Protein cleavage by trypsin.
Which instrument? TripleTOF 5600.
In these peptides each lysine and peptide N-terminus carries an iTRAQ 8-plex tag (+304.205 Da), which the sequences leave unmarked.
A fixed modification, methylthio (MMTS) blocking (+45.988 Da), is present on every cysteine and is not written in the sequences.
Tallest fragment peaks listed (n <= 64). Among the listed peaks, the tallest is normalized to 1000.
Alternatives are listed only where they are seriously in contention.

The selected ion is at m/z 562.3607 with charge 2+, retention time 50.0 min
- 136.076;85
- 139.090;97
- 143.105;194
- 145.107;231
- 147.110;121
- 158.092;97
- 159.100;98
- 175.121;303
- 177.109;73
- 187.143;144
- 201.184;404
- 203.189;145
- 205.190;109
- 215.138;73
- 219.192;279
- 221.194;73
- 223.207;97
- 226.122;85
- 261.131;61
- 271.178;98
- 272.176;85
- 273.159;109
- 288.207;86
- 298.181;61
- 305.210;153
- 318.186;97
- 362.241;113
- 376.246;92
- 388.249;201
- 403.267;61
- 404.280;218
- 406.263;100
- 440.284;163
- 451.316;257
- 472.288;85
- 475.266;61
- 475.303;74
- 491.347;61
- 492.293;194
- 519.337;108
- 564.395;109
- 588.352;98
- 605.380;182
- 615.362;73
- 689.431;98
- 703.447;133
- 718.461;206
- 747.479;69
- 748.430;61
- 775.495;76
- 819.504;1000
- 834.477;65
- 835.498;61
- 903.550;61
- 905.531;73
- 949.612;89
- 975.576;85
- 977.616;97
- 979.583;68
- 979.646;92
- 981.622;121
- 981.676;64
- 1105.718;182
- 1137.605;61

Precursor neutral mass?
The value is 1122.707 Da, the product of (m/z − 1.00728) and 2.

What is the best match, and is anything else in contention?
TLIGFLR
Conf.: 0.90

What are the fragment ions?
158.09 y1-NH3, 175.12 y1, 271.18 y2-NH3, 288.21 y2, 406.26 b1, 475.27 y4-NH3, 491.35 a2, 492.29 y4, 519.34 b2, 588.35 y5-NH3, 605.38 y5, 718.46 y6, 949.61 b6

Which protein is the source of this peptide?
U6 snRNA-associated Sm-like protein LSm1 (LSM1, O15116), residues 27 to 33.

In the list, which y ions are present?
y1, y2, y4, y5 and y6.

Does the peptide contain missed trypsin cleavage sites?
None were missed.